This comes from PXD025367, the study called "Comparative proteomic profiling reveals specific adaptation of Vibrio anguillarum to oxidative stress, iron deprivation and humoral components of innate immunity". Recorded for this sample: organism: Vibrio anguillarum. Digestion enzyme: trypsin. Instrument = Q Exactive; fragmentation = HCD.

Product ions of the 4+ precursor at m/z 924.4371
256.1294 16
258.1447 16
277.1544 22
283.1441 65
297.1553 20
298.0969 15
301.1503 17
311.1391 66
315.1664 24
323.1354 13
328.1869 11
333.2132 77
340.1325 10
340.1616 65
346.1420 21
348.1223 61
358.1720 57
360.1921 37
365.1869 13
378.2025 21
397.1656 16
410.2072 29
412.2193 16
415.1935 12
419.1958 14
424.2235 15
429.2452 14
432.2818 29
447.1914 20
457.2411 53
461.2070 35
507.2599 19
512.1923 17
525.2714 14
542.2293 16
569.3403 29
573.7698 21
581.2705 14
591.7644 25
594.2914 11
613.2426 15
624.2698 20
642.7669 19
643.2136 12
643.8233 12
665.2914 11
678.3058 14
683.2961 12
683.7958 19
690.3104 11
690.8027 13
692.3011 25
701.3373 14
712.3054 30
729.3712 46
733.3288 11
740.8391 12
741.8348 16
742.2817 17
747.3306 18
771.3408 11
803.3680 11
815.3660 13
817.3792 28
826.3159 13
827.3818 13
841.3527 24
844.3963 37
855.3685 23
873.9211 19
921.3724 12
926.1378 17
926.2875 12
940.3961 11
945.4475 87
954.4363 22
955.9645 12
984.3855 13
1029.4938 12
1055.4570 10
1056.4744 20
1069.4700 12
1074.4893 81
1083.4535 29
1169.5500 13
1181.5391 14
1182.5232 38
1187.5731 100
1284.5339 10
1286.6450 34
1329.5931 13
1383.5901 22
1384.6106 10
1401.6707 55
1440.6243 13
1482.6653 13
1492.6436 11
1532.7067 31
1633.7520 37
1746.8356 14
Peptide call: (+43.01)-LSNVNQMEHGETGVVFYLTMDVLETDC(+57.02)HVVSK (fairly high, 85%)
Calculated mass: 3693.7113 Da; Precursor error: +2.2 ppm; Intensity explained: 67%; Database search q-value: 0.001
Fragment assignments: 258.1447 internal TGV, 277.1544 internal YL, 283.1441 internal FY-28, 298.0969 internal C(+57.02)H, 301.1503 internal SNV, 311.1391 internal FY, 328.1869 internal DVL, 333.2132 y3, 340.1616 b3-18, 346.1420 internal MDV, 348.1223 internal TMD, 358.1720 b3, 360.1921 internal YLT-18, 365.1869 y6^2, 378.2025 internal YLT, 397.1656 internal C(+57.02)HV, 410.2072 internal VFY, 415.1935 internal SNVN, 424.2235 internal FYL, 429.2452 a4, 432.2818 y4, 447.1914 internal TMDV, 457.2411 b4, 461.2070 internal LTMD, 512.1923 internal DC(+57.02)HV, 525.2714 internal FYLT, 569.3403 y5, 594.2914 y10^2, 643.8233 y11^2, 683.2961 b12-18^2, 683.7958 b12-17^2, 692.3011 b12^2, 701.3373 y12^2, 712.3054 b13-17^2, 729.3712 y6, 817.3792 y14^2, 844.3963 y7, 873.9211 y15^2, 945.4475 y8, 1056.4744 y9-18, 1074.4893 y9, 1169.5500 y10-18, 1187.5731 y10, 1286.6450 y11, 1383.5901 b12, 1401.6707 y12, 1440.6243 b13, 1532.7067 y13, 1633.7520 y14, 1746.8356 y15